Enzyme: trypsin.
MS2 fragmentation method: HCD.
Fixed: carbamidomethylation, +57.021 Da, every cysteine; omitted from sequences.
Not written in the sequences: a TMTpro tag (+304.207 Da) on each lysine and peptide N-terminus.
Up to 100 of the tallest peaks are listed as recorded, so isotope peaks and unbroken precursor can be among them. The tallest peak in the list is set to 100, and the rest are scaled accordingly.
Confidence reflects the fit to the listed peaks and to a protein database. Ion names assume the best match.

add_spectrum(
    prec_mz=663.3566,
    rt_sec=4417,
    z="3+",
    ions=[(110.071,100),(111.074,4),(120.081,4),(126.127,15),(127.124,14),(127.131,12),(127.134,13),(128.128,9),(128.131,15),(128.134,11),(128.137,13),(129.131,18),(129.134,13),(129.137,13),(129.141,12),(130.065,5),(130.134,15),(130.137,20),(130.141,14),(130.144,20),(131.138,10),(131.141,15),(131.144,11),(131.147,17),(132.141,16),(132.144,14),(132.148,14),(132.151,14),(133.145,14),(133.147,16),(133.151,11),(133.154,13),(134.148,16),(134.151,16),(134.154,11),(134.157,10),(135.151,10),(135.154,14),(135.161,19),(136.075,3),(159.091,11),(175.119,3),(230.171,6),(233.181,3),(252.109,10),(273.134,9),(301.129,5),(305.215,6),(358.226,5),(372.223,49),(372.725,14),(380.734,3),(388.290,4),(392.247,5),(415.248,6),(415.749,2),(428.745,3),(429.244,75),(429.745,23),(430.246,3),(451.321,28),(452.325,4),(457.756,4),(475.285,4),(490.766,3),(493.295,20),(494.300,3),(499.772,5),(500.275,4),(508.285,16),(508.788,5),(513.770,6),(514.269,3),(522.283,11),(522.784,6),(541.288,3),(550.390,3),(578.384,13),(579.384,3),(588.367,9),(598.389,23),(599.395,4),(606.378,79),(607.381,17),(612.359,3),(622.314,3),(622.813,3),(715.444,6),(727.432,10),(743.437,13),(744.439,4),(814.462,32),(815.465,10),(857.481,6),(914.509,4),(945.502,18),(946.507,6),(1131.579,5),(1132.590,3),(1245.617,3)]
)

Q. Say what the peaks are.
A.
| m/z | ion |
|---|---|
| 451.32 | y1 |
| 598.39 | y2 |
| 727.43 | y3 |
| 814.46 | y4 |
| 945.50 | y5 |
| 1131.58 | y6 |
| 1245.62 | y7 |
| 392.25 | b1 |
| 493.30 | b2 |
| 606.38 | b3 |
| 743.44 | b4 |
| 372.22 | b4^2+ |
| 857.48 | b5 |
| 429.24 | b5^2+ |
| 522.28 | b6^2+ |
| 475.29 | b2-18 |
| 588.37 | b3-18 |
| 513.77 | b6-17^2+ |
| 622.31 | b8-18^2+ |
| 578.38 | a3 |
| 715.44 | a4 |
| 252.11 | int. HN |
| 273.13 | int. NW-28 |
| 301.13 | int. NW |
| 110.07 | immonium H |
| 120.08 | immonium F |
| 159.09 | immonium W |
| 305.22 | tag ion |
| 126.13 | reporter |
| 127.12 | reporter |
| 127.13 | reporter |
| 127.13 | reporter |
| 128.13 | reporter |
| 128.13 | reporter |
| 128.13 | reporter |
| 128.14 | reporter |
| 129.13 | reporter |
| 129.13 | reporter |
| 129.14 | reporter |
| 129.14 | reporter |
| 130.13 | reporter |
| 130.14 | reporter |
| 130.14 | reporter |
| 130.14 | reporter |
| 131.14 | reporter |
| 131.14 | reporter |
| 131.14 | reporter |
| 131.15 | reporter |
| 132.14 | reporter |
| 132.14 | reporter |
| 132.15 | reporter |
| 132.15 | reporter |
| 133.15 | reporter |
| 133.15 | reporter |
| 133.15 | reporter |
| 133.15 | reporter |
| 134.15 | reporter |
| 134.15 | reporter |
| 134.15 | reporter |
| 134.16 | reporter |
| 135.15 | reporter |
| 135.15 | reporter |
| 135.16 | reporter |
| 111.07 | immonium H M+1 |
| 372.73 | b4^2+ M+1 |
| 429.75 | b5^2+ M+1 |
| 430.25 | b5^2+ M+2 |
| 452.33 | y1 M+1 |
| 494.30 | b2 M+1 |
| 514.27 | b6-17^2+ M+1 |
| 522.78 | b6^2+ M+1 |
| 579.38 | a3 M+1 |
| 599.40 | y2 M+1 |
| 607.38 | b3 M+1 |
| 622.81 | b8-18^2+ M+1 |
| 744.44 | b4 M+1 |
| 815.47 | y4 M+1 |
| 946.51 | y5 M+1 |
| 1132.59 | y6 M+1 |

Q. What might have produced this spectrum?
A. STLHNWMSEFK [99%]

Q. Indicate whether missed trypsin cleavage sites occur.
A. Zero.